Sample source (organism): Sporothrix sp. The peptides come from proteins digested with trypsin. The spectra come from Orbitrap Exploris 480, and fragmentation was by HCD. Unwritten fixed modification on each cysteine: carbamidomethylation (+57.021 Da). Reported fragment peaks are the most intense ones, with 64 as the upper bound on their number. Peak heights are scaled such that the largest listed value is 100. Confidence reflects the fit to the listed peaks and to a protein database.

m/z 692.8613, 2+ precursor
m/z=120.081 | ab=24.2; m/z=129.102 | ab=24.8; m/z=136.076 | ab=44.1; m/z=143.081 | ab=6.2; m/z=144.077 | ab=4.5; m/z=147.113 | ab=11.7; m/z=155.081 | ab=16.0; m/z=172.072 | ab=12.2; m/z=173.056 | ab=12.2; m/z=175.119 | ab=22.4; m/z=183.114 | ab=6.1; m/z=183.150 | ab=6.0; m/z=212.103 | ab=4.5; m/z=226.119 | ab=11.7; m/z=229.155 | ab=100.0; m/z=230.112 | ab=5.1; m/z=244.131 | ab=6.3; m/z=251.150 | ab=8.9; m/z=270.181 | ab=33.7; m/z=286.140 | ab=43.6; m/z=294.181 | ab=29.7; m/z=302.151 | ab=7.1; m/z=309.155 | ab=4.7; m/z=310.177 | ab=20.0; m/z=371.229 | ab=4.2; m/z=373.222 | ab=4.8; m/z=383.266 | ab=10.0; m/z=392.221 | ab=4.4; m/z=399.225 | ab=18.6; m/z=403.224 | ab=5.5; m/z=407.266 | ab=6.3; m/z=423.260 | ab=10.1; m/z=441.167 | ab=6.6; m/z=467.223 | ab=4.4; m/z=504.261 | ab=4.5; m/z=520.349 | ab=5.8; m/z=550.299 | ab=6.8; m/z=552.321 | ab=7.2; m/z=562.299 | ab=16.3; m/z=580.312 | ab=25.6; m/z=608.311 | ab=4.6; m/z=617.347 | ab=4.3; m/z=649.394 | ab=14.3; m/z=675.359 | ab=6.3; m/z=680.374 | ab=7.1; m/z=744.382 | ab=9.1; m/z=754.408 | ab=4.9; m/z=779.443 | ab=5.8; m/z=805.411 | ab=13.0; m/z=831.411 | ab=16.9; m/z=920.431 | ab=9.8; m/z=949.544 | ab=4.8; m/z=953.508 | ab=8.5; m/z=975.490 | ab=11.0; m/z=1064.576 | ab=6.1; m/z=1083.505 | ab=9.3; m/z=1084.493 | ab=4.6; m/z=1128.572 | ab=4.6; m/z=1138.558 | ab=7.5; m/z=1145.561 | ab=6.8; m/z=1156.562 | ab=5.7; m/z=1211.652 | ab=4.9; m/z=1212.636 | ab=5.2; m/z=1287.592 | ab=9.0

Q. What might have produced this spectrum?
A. HLESLPQTSYPL, probability 99%

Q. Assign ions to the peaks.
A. imm(Y) 136.076, y2 229.155, b2 251.150, y3 392.221, b4 467.223, b5-H2O 562.299, b5 580.312, b7 805.411, b9-H2O 975.490, a10 1128.572, b10-H2O 1138.558, b10 1156.562